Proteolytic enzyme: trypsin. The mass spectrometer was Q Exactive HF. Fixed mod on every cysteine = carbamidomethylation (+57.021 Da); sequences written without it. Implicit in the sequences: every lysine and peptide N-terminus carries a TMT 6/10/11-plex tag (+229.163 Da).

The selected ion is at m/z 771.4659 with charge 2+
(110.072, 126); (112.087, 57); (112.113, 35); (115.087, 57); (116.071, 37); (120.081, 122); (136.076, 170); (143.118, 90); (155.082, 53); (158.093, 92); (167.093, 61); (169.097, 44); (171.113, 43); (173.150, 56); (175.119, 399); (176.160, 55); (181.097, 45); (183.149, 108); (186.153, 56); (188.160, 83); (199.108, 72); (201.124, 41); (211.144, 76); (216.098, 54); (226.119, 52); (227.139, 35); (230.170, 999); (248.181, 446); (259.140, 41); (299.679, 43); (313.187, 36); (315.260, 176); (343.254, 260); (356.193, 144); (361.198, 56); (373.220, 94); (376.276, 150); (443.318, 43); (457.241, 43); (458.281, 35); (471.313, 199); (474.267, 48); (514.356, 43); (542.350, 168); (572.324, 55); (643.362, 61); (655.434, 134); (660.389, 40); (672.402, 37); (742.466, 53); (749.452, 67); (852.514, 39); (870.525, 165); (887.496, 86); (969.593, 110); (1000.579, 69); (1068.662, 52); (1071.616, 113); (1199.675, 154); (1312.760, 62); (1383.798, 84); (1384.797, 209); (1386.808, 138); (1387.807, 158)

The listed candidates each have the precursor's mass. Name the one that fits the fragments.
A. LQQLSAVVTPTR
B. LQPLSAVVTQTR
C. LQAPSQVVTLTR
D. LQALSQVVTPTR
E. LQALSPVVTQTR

Candidate D: LQALSQVVTPTR.

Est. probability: 99%
Ions assigned: 230.170: whole tag, 175.119: y1, 343.254: b1, 471.313: b2, 315.260: a1, 542.350: b3, 870.525: b6, 1199.675: y11, 356.193: y3-NH3, 655.434: b4, 1071.616: y10, 969.593: b7, 373.220: y3, 158.093: y1-NH3, 887.496: y8, 1000.579: y9, 112.087: imm. R-NH3, 742.466: b5, 1068.662: b8, 474.267: y4, 514.356: a3, 457.241: y4-NH3, 443.318: a2, 259.140: y2-NH3, 852.514: b6-H2O, 672.402: y6, 313.187: int QAL